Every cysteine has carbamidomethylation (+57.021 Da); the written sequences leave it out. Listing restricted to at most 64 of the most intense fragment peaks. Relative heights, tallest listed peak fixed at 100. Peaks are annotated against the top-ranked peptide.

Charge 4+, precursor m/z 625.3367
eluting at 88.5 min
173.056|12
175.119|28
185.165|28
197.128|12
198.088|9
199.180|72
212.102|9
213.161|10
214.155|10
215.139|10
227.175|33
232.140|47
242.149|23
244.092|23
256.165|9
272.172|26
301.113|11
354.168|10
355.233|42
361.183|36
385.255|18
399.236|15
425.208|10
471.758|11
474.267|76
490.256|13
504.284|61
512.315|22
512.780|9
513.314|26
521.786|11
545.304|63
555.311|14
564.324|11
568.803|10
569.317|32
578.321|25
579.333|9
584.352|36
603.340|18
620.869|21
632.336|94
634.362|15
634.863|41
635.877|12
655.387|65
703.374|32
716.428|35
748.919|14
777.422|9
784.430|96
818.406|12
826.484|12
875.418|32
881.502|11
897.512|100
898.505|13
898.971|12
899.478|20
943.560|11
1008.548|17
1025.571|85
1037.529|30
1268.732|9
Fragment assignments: 632.336: y(6)+, 474.267: y(4)+, 545.304: y(5)+, 232.140: y(2)+, 361.183: y(3)+, 875.418: y(9)+, 569.317: b(10)-NH3++, 703.374: y(7)+, 175.119: y(1)+, 244.092: internal DGA, 512.315: b(4)+, 399.236: b(3)+, 826.484: b(7)+, 818.406: y(8)+, 301.113: internal DGAG, 512.780: b(9)-NH3++
Candidate peptides:
1. RIEIGKENTIIIDGAGDASAIEGR	secure
Theoretical neutral mass: 2497.3136 Da | Precursor mass error: +1.6 ppm | Intensity explained: 31% | Cleavages seen: 12 of 23 | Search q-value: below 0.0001 | Taxon: Cupriavidus metallidurans | Observed mass: 2497.318 Da

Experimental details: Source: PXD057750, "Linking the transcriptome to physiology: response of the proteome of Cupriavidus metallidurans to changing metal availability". This one is from Cupriavidus metallidurans CH34. Sample details: medium: Tris-buffered mineral salt medium with sodium gluconate. enzyme=trypsin. MS2 spectra: HCD, acquired on Orbitrap Exploris 480.